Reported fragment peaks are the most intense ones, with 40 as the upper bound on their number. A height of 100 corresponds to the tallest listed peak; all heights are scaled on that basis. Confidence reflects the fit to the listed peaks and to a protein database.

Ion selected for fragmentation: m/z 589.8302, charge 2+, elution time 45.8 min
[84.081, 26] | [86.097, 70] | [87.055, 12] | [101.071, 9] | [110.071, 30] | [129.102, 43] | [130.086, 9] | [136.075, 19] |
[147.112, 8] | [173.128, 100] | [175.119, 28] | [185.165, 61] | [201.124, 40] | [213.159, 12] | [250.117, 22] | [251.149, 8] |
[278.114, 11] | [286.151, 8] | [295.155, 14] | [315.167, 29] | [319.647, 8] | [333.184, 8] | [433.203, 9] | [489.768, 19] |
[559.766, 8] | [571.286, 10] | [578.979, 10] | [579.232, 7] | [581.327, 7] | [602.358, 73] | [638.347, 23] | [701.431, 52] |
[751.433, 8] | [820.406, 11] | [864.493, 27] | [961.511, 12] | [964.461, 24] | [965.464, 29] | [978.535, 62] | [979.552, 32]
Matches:
- TVNYVGELKR (99%)
Modifications: none | Formula: C52H87N15O16 | Calculated monoisotopic mass: 1177.6455 Da | Matched intensity: 60% | Cleavages seen: 5 of 9 | Source protein: Signal peptidase I (BATR1942_04970, A0ABM5LVM0) | Position in protein: 67-76 | Neutral mass: 1177.646 Da | Residues the ladder does not order: T1-V2, G6-K9
Annotation: 175.119 [y1] | 602.358 [y5] | 701.431 [y6] | 864.493 [y7] | 978.535 [y8] | 489.768 [y8^2+] | 201.124 [b2] | 315.167 [b3] | 961.511 [y8-NH3] | 173.128 [a2] | 250.117 [int(NY-CO)] | 278.114 [int(NY)] | 84.081 [K-NH3 immonium] | 86.097 [L/I immonium] | 87.055 [N immonium] | 136.075 [Y immonium]

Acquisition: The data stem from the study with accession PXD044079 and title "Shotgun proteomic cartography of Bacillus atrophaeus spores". Material from Bacillus atrophaeus ATCC 9372 was analysed. Sample conditions: strain: ATCC 9372; material: spores; extract: SDS-PAGE single band, trypsin digest. The proteins had been digested by trypsin. Mass spectrometer used: Q Exactive HF.